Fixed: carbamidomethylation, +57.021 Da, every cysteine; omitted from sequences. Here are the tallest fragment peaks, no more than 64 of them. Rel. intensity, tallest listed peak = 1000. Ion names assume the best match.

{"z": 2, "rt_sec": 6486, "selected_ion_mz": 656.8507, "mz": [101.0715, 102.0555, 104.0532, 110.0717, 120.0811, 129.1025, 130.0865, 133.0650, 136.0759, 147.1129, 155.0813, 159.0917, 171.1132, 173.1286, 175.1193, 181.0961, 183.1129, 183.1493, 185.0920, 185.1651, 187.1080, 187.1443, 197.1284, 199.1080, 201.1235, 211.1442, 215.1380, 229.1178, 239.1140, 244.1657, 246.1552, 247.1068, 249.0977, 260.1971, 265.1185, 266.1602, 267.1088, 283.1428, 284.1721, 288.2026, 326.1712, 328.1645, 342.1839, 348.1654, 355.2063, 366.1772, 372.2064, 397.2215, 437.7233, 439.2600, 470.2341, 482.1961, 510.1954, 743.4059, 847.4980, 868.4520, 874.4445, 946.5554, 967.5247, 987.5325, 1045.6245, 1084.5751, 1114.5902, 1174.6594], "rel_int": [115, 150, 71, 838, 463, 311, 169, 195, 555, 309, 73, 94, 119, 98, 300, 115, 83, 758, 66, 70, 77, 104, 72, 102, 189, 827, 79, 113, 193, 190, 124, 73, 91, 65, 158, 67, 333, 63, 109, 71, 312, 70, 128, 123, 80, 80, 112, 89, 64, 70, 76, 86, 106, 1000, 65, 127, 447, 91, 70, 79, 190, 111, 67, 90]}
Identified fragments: 743.4059 [y7], 874.4445 [y8], 326.1712 [b3], 175.1193 [y1], 201.1235 [a2], 102.0555 [imm(E)], 342.1839 [int PIM], 246.1552 [y2], 229.1178 [b2], 372.2064 [y7^2], 1084.5751 [y10], 987.5325 [y9], 104.0532 [imm(M)], 439.2600 [b4], 437.7233 [y8^2]
Putative peptide: IDPIMPGTLEAR [near certain, 99%]
Chemical formula: C57H97N15O18S
Precursor error: +0.9 ppm
Matched intensity: 28%
Backbone bonds with an ion: 6 of 11
Precursor neutral mass: 1311.687 Da
Order not fixed by the main ion series: I1-D2, P6-E10

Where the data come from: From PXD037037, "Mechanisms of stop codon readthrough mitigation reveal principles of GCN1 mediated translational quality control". Species listed for the study: Caenorhabditis elegans and Homo sapiens. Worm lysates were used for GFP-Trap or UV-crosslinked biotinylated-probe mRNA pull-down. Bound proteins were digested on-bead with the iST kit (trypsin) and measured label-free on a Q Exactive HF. Cleavage enzyme: trypsin. Data were collected with HCD fragmentation on Q Exactive HF.